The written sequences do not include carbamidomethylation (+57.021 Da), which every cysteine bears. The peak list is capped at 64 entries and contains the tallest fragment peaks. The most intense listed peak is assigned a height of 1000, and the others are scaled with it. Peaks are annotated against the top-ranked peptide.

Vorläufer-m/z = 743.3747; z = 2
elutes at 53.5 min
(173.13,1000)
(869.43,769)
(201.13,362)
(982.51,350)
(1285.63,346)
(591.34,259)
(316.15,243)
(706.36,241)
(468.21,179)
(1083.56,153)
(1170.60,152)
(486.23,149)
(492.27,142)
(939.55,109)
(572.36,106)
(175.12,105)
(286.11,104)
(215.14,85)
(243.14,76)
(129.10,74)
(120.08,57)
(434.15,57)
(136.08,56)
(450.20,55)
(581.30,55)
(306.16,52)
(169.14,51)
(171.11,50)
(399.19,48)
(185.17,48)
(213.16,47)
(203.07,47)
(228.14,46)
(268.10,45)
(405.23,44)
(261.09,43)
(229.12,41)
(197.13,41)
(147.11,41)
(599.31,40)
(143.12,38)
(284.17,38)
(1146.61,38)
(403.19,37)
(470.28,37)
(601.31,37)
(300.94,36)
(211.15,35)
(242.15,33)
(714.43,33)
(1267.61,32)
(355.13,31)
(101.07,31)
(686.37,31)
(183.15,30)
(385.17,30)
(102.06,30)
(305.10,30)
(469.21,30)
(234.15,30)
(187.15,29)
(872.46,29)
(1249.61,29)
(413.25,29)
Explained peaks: 175.12 [y1 +R]; 306.16 [y2 +M]; 405.23 [y3 +V]; 492.27 [y4 +S]; 591.34 [y5 +V]; 706.36 [y6 +D]; 869.43 [y7 +Y]; 982.51 [y8 +I]; 1083.56 [y9 +T]; 1170.60 [y10 +S]; 1285.63 [y11 +D]; 201.13 [b2 +SI]; 316.15 [b3 +D]; 403.19 [b4 +S]; 1267.61 [y11-H2O]; 385.17 [b4-H2O]; 486.23 [b5-H2O]; 599.31 [b6-H2O]; 173.13 [a2]; 187.15 [TI-CO internal]; 197.13 [TI-H2O internal]; 203.07 [DS internal]; 215.14 [TI internal]; 229.12 [ID internal]; 136.08 [imm Y]
Proposed peptide: SIDSTIYDVSVMR
ID confidence: 99%
Modifications: none; Calculated monoisotopic mass: 1484.7181 Da; Error: +11.3 ppm; Share of listed intensity explained: 71%; Bond coverage: 11 of 12; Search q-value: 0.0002; From protein: HpcH/HpaI aldolase/citrate lyase family protein (RAK27_13175, A0AAW9JWD8); Protein's organism: Carnobacterium maltaromaticum; Order not fixed by the main ion series: S1-I2

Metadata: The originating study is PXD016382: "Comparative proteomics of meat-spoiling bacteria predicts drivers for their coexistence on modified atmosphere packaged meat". Experimental condition: material: bacterial cells; medium: meat simulation medium; time: exponential growth phase. The proteins were cleaved with trypsin. The mass spectrometer used was Q Exactive HF-X, with HCD as the fragmentation method.